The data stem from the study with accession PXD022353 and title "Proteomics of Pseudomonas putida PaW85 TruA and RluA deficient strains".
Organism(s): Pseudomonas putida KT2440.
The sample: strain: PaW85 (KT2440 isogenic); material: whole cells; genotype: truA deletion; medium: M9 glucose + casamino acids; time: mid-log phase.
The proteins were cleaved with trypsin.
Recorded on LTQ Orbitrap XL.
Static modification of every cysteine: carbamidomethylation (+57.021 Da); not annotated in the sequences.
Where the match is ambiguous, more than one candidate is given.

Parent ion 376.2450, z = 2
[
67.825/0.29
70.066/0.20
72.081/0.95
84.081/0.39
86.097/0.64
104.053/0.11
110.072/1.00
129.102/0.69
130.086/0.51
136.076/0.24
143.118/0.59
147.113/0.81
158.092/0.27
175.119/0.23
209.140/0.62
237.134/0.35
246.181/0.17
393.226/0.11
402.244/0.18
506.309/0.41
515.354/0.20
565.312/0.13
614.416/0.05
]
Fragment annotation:
- imm. V, 72.081
- imm. K-NH3, 84.081
- imm. L/I, 86.097
- imm. H, 110.072
- y(1)-H2O, 129.102
- y(1)-NH3, 130.086
- y(1), 147.113
- a(2), 209.140
- b(2), 237.134
- y(2), 246.181
- b(4), 393.226
- b(5), 506.309
- y(5), 515.354
- y(6), 614.416
Proposed peptide: HVVGIVK
Est. probability: 99%
Modifications: none
Intensity explained: 76%
Bonds covered: 5 of 6
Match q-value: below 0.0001
From protein: 2-C-methyl-D-erythritol 2,4-cyclodiphosphate synthase (ispF, Q88MF3)
Location: 79-85
Taxon: Pseudomonas putida
Measured neutral mass: 750.475 Da
Order taken from the database: V3-G4